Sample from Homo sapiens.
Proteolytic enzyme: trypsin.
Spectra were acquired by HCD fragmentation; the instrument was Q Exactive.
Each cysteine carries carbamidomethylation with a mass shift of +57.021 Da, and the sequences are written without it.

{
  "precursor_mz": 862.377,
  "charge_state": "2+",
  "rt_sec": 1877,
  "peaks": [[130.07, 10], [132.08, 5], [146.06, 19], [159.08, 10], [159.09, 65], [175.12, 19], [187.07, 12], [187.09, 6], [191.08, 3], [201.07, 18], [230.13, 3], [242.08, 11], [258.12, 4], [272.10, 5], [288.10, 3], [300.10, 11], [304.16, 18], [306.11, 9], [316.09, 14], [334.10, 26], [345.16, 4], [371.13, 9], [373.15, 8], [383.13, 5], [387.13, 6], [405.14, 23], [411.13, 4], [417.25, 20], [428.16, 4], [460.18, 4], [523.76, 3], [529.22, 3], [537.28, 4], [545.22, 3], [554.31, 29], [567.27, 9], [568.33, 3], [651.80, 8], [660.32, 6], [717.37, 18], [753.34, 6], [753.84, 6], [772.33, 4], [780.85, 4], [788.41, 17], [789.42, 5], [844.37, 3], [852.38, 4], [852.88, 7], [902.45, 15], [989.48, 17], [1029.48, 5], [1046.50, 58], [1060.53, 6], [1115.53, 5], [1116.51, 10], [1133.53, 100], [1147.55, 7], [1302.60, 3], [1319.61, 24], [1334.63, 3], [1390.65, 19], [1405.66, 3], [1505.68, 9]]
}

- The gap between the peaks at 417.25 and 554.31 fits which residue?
  The residue matching the gap of 137.06 is histidine (H), residue mass 137.06.

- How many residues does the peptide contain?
  14 residues in total.

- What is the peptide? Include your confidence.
  W[Dioxidation]DAWSGSNAYHIER - 0.90

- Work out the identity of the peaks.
  * 175.12 = y1
* 304.16 = y2
* 417.25 = y3
* 554.31 = y4
* 717.37 = y5
* 788.41 = y6
* 902.45 = y7
* 989.48 = y8
* 1046.50 = y9
* 523.76 = y9++
* 1133.53 = y10
* 567.27 = y10++
* 1319.61 = y11
* 660.32 = y11++
* 1390.65 = y12
* 1505.68 = y13
* 753.34 = y13++
* 334.10 = b2
* 405.14 = b3
* 537.28 = y4-NH3
* 1029.48 = y9-NH3
* 1115.53 = y10-H2O
* 1116.51 = y10-NH3
* 651.80 = y11-NH3++
* 316.09 = b2-H2O
* 387.13 = b3-H2O
* 191.08 = a1
* 306.11 = a2
* 159.08 = internal-DA-CO
* 187.07 = internal-DA
* 230.13 = internal-AW-CO
* 258.12 = internal-AW
* 345.16 = internal-AWS
* 373.15 = internal-DAW
* 460.18 = internal-DAWS
* 159.09 = W immonium
* 753.84 = y13++ 13C

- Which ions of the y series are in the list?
  y1, y2, y3, y4, y5, y6, y7, y8, y9, y10, y11, y12 and y13.

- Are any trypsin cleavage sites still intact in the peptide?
  No, none.

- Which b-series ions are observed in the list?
  b2 and b3.